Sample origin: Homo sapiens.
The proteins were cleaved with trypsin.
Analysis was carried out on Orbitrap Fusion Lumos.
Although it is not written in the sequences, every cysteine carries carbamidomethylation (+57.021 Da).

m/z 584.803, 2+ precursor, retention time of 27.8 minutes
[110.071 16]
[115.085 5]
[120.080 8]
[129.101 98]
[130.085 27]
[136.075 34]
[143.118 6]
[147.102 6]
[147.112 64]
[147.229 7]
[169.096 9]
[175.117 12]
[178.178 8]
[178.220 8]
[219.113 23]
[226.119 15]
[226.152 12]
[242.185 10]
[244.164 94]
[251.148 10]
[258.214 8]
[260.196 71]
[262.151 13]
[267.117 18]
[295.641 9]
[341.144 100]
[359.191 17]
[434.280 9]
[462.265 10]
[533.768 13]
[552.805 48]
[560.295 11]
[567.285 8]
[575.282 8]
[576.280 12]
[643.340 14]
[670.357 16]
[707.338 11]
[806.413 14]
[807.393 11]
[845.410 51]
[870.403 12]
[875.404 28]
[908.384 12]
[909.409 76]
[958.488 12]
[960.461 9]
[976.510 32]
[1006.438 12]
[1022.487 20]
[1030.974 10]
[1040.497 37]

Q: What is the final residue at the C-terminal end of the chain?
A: Lysine, K.

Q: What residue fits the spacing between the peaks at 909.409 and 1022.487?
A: The gap amounts to 113.078; the matching residue is leucine or isoleucine (L/I) at residue mass 113.084.

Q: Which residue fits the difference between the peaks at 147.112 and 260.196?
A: Observed difference: 113.084. Matching residue: leucine or isoleucine (L/I). Residue mass: 113.084.

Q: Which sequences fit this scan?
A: KGLYM[Oxidation]ANDLK
Reliability: 0.99
Lower-ranked matches: none found

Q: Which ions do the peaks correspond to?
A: 129.101: y1-H2O | 130.085: y1-NH3 | 136.075: imm Y | 147.112: y1 | 169.096: b2-NH3 | 242.185: y2-H2O | 260.196: y2 | 462.265: b4 | 552.805: p-CH4SO²⁺ | 560.295: y5 | 576.280: p-NH3²⁺ | 643.340: y6-CH4SO | 707.338: y6 | 845.410: b8-CH4SO | 870.403: y7 | 909.409: b8 | 958.488: b9-CH4SO | 1022.487: b9 | 1040.497: y9

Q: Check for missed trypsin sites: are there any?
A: 1 missed, following K1.

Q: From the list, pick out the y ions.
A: y1, y2, y5, y6, y7 and y9.

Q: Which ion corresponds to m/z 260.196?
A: m/z 260.196 is identified as y2, representing the last 2 residues (LK), charge 1+.

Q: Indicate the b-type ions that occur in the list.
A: b4, b8 and b9.